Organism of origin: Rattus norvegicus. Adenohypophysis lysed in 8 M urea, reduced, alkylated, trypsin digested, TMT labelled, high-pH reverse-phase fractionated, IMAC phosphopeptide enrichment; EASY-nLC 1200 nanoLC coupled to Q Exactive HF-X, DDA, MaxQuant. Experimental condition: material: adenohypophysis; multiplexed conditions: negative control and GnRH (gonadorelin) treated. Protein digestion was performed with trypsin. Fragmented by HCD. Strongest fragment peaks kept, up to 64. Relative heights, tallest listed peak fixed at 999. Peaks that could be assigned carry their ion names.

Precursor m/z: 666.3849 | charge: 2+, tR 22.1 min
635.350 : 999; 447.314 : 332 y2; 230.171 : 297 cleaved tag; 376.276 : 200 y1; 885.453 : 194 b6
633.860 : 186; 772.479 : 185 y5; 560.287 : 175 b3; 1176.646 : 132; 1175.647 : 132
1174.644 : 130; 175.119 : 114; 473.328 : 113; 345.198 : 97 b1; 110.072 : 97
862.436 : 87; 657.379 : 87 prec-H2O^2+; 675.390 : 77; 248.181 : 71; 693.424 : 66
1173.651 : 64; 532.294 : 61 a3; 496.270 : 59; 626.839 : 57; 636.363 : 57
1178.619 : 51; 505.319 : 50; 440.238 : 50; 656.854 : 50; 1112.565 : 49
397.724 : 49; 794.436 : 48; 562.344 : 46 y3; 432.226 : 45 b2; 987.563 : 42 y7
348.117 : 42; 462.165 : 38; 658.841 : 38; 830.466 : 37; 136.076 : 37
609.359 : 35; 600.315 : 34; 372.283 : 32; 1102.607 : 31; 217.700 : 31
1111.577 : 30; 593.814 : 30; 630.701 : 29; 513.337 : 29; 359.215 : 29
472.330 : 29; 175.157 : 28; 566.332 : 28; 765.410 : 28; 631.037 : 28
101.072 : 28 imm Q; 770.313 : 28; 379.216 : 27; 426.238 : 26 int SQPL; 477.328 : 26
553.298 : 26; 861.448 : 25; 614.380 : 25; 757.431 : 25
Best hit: (tmt)-DSQPLDAK(tmt) (near certain)
Formula: C52[13C]8H100N12[15N]2O19
Calculated mass: 1330.7498 Da
Precursor error: +4.1 ppm
Matched intensity: 33%
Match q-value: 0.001
From protein: Hereditary hemochromatosis protein homolog (Hfe, O35799)
Species: Rattus norvegicus
Observed mass: 1330.755 Da